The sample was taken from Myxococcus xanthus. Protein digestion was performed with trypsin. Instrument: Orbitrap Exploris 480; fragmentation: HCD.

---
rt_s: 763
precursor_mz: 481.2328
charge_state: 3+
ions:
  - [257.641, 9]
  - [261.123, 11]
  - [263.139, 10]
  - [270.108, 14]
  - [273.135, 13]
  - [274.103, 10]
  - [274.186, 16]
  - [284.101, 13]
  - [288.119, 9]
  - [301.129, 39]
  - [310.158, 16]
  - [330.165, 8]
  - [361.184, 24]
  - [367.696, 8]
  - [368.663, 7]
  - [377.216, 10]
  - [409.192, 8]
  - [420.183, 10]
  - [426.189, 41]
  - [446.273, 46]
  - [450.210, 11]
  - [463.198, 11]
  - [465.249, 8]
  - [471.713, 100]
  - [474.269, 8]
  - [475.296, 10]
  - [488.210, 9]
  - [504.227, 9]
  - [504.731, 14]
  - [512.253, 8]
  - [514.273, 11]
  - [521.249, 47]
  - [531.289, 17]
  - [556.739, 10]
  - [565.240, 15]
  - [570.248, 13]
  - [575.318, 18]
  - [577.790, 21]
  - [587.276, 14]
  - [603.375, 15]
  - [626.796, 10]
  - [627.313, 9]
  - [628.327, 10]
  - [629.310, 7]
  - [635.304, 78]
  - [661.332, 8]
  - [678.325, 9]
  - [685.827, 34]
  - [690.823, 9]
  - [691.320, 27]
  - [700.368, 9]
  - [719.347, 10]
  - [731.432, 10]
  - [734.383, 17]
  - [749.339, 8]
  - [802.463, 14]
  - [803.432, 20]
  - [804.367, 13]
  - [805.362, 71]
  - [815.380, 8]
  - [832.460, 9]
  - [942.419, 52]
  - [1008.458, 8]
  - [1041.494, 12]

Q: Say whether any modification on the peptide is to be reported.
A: Yep: carbamidomethylation on C8.

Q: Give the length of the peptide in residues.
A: Residues: 13.

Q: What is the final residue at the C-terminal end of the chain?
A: R, arginine.

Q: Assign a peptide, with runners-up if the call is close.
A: ATDIVHNC[Carbamidomethyl]GLGER
Certainty: secure, 99%

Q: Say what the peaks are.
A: 361.184 -> y3 | 474.269 -> y4 | 531.289 -> y5 | 691.320 -> y6 | 805.362 -> y7 | 942.419 -> y8 | 471.713 -> y8++ | 1041.494 -> y9 | 521.249 -> y9++ | 577.790 -> y10++ | 635.304 -> y11++ | 685.827 -> y12++ | 288.119 -> b3 | 463.198 -> y8-NH3++ | 626.796 -> y11-NH3++ | 270.108 -> b3-H2O | 465.249 -> internal DIVH
Probable second peptide in the scan: TDLHC[Carbamidomethyl]HLDGSMR (3+, m/z 481.21): 330.165 -> b3 | 450.210 -> y4 | 565.240 -> y5 | 678.325 -> y6 | 815.380 -> y7